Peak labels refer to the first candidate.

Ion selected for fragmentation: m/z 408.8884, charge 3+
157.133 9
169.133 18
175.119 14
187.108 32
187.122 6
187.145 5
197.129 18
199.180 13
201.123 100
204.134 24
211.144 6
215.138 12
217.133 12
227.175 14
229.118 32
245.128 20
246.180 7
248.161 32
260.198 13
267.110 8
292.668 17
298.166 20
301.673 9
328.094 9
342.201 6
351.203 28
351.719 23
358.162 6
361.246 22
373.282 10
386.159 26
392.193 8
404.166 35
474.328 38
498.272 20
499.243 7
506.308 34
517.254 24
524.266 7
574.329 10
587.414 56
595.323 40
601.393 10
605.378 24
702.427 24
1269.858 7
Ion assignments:
187.108  y2-NH3
204.134  y2
267.110  b2
298.166  y5²⁺
351.203  y3
386.159  b3-H2O
404.166  b3
498.272  y4
499.243  b4-H2O
517.254  b4
595.323  y5
Top candidate: EHHLLPFFGK
How sure: secure, 99%
Competing matches: none found
Modifications: none
Formula: C60H85N15O13
Error: -1.4 ppm
Matched intensity: 29%
Bonds covered: 7 of 9
Protein match: GTP cyclohydrolase 1 (folE, O66603)
Protein's organism: Aquifex aeolicus
Precursor neutral mass: 1223.643 Da
Cleavage: one end was not made by the enzyme
Stretches of unproven order: E1-H2, G9-K10

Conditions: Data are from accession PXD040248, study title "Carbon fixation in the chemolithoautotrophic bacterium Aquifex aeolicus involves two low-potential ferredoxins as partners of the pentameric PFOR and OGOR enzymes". organism=Aquifex aeolicus. Experimental condition: strain: VF5; material: cells; medium: SME mineral medium with thiosulfate under H2/CO2; time: late exponential phase; extract: total protein extract (5% SDS), S-Trap digestion. Cleaved with trypsin. Fragmentation by HCD; spectra measured on Q Exactive.